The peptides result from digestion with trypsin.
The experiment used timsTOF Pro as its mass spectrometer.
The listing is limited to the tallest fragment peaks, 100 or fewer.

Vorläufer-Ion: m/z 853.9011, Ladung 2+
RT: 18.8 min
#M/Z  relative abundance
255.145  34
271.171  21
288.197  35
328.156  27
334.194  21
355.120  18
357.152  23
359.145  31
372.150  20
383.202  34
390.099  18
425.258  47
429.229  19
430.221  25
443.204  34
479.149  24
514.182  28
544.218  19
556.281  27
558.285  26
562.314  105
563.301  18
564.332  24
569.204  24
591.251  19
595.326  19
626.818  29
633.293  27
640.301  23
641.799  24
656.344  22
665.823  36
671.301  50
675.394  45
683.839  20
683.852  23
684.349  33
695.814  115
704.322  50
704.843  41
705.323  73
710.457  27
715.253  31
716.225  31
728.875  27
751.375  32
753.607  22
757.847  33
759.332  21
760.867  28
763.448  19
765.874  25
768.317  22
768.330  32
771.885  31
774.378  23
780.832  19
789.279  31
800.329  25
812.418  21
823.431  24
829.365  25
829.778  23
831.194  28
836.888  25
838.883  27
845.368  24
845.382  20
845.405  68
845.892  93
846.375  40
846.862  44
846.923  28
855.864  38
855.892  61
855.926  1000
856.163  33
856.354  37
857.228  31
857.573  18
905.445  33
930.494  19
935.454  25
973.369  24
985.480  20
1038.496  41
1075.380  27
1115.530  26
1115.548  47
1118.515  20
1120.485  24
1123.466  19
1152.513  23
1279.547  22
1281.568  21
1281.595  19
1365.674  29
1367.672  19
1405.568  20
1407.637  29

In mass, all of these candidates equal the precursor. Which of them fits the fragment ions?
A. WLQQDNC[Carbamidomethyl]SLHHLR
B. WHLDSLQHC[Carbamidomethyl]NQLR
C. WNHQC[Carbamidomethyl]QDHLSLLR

A, that is, WLQQDNC[Carbamidomethyl]SLHHLR. Count the b and y ions that match: 9 for A, 2 for B and 2 for C.

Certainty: near certain, 99%
Peak identities: 288.197 = y2 +LR, 425.258 = y3 +H, 562.314 = y4 +H, 675.394 = y5 +L, 640.301 = y10++, 1407.637 = y11 +Q, 704.322 = y11++, 760.867 = y12++ +L, 556.281 = b4, 671.301 = b5 +D, 271.171 = y2-NH3, 905.445 = y7-NH3, 695.814 = y11-NH3++, 768.330 = b6-NH3, 757.847 = b12-H2O++, 845.405 = parent-NH3++